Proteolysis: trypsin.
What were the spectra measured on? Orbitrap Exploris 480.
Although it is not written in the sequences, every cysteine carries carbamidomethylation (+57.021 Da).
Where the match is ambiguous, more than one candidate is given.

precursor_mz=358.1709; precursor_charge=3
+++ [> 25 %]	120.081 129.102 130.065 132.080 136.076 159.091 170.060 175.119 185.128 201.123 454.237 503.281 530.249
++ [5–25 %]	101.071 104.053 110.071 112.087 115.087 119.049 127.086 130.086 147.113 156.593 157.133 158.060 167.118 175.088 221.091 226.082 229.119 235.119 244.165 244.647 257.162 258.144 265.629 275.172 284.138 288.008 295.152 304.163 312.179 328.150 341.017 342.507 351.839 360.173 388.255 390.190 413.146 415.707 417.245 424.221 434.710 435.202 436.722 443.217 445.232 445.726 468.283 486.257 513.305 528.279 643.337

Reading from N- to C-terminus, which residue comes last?
R, arginine.

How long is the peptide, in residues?
8 residues.

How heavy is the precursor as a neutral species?
Take the m/z, subtract 1.00728, multiply what remains by 3, and you get 1071.491 Da.

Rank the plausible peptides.
WQDISMHR
Reliability: 99%
Other possibilities: none close

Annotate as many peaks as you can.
{"530.249": "y4", "159.091": "immonium W", "175.119": "y1", "312.179": "y2", "110.071": "immonium H", "443.217": "y3", "101.071": "immonium Q", "104.053": "immonium M", "643.337": "y5", "435.202": "y7-NH3^2+", "265.629": "y4^2+", "434.710": "y7-H2O^2+", "112.087": "immonium R-NH3", "156.593": "y2^2+", "295.152": "y2-NH3", "413.146": "b3-NH3"}